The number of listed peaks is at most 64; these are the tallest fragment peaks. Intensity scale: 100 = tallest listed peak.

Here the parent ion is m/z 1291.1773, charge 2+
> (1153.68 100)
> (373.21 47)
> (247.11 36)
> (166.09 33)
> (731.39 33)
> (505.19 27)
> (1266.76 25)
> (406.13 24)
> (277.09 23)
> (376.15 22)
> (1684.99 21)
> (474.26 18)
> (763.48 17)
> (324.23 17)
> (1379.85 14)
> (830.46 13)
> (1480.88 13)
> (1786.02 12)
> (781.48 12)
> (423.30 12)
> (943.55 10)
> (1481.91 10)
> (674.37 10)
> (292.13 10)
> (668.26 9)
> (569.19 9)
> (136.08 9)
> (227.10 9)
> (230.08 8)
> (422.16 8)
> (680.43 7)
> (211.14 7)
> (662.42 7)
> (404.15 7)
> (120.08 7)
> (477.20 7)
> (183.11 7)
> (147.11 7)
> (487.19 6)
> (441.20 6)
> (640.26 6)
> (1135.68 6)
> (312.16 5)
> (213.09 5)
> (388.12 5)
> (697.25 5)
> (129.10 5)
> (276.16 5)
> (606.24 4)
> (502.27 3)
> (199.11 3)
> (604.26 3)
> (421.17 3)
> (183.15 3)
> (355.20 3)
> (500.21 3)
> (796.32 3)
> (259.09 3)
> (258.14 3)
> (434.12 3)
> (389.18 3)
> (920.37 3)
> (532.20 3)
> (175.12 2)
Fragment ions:
| m/z | ion |
|---|---|
| 147.11 | y1 +K |
| 276.16 | y2 +E |
| 373.21 | y3 +P |
| 474.26 | y4 +T |
| 674.37 | y6 +SL |
| 731.39 | y7 +G |
| 830.46 | y8 +V |
| 943.55 | y9 +L |
| 1153.68 | y11 +PI |
| 1266.76 | y12 +I |
| 1379.85 | y13 +I |
| 1684.99 | y16 +GFT |
| 1786.02 | y17 +T |
| 247.11 | b2 +VM[Oxidation] |
| 376.15 | b3 +E |
| 505.19 | b4 +E |
| 668.26 | b5 +Y |
| 796.32 | b6 +Q |
| 129.10 | y1-18 |
| 258.14 | y2-18 |
| 355.20 | y3-18 |
| 1135.68 | y11-18 |
| 183.11 | b2-64 |
| 312.16 | b3-64 |
| 441.20 | b4-64 |
| 487.19 | b4-18 |
| 604.26 | b5-64 |
| 477.20 | a4 |
| 640.26 | a5 |
| 183.15 | internal-IP-28 |
| 199.11 | internal-TP |
| 211.14 | internal-IP |
| 227.10 | internal-PE |
| 259.09 | internal-EE |
| 277.09 | internal-M[Oxidation]E |
| 292.13 | internal-YQ |
| 324.23 | internal-IIP |
| 388.12 | internal-M[Oxidation]EE-18 |
| 404.15 | internal-EEY-18 |
| 406.13 | internal-M[Oxidation]EE |
| 421.17 | internal-EYQ |
| 422.16 | internal-EEY |
| 423.30 | internal-PILV |
| 569.19 | internal-M[Oxidation]EEY |
| 120.08 | Imm-F |
| 136.08 | Imm-Y |
Peptide matches:
  VM[Oxidation]EEYQTGFTIIPILVGSLTPEK (0.99)
Calculated monoisotopic mass: 2580.3397 Da | Error: +0.1 ppm | Bonds covered: 17 of 22 | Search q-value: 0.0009 | Residues the ladder does not order: V1-M2, G8-T10, P13-I14, S18-L19

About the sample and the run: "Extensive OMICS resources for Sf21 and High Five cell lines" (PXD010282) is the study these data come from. The study's record names Spodoptera frugiperda and Trichoplusia ni. Sample conditions: strain: Sf21; material: cells; extract: tryptic peptides, high pH reversed-phase prefractionated; method: MaxQuant Andromeda peak list, HCD FTMS. The digest was prepared with trypsin. Multiply charged fragments may be listed at their singly charged m/z, since the data were charge-deconvoluted.